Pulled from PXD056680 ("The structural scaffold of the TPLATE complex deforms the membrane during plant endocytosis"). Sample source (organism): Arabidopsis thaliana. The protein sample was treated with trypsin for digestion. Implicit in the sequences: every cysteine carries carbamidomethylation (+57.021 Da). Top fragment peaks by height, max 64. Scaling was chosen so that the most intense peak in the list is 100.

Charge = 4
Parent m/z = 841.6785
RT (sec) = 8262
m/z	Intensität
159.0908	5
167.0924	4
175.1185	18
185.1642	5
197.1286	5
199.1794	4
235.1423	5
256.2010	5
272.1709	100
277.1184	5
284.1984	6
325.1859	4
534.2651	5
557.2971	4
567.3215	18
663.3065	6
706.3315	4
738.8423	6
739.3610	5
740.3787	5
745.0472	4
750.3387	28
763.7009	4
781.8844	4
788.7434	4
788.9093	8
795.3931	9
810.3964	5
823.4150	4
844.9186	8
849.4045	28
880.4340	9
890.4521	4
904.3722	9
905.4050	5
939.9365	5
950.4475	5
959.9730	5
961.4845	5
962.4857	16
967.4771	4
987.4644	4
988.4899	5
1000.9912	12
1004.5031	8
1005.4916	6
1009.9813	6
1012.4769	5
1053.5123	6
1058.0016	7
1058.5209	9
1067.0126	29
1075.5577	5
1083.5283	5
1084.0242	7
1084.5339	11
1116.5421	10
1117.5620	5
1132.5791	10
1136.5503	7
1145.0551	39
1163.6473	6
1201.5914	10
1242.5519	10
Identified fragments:
175.1185 y1
272.1709 y2
534.2651 y4
663.3065 y5
750.3387 y6
849.4045 y7
962.4857 y8
1075.5577 y9
1132.5791 y10
904.3722 b7
1242.5519 b10
738.8423 b12^2+
795.3931 b13^2+
844.9186 b14^2+
880.4340 b15^2+
1009.9813 b18^2+
1067.0126 b19^2+
1116.5421 b20^2+
1145.0551 b21^2+
763.7009 b21^3+
1201.5914 b22^2+
1004.5031 y19-NH3^2+
950.4475 b17-H2O^2+
1000.9912 b18-H2O^2+
1058.0016 b19-H2O^2+
1058.5209 b19-NH3^2+
1136.5503 b21-NH3^2+
277.1184 int EF
Best hit: [+43.0058]-VYCMVAHPLQPHLVATGTNVGIIVSEFDPR
P(correct): 55%
Not ruled out: none close